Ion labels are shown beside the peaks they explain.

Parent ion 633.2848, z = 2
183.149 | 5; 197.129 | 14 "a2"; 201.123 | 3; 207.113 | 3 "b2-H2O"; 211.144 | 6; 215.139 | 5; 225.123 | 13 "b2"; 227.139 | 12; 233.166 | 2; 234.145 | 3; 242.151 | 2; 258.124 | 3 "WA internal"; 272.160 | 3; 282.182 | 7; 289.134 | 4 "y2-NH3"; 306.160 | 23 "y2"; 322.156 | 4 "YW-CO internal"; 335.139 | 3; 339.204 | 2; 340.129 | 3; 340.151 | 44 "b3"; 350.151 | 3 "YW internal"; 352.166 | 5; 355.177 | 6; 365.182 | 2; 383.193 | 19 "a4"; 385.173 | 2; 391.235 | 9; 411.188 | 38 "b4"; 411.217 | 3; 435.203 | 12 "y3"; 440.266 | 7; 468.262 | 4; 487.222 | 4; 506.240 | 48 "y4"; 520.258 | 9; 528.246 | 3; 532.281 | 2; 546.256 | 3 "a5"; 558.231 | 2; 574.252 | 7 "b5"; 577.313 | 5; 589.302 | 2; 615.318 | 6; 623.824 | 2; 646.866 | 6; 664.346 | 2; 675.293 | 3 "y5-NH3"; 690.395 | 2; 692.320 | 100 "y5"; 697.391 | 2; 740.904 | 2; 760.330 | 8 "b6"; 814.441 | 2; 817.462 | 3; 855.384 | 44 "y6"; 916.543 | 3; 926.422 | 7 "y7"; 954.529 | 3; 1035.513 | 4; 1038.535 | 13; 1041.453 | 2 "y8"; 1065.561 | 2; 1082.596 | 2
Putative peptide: [-18.0106]-ELDAYWAEMR
Confidence: 75%
Other candidates: something unlisted, probability 25%
Observed mass: 1264.555 Da

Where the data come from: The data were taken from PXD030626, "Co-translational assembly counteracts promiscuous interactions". The specimen is from Saccharomyces cerevisiae. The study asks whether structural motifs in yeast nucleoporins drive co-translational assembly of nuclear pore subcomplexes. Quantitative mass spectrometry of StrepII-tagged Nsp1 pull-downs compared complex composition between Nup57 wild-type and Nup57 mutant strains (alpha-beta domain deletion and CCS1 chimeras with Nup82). Conditions of this sample: material: affinity pull-down eluate. The proteins were cleaved with trypsin. For these measurements the instrument was Orbitrap Fusion Lumos. Note that fragments of known charge are reported as if singly charged.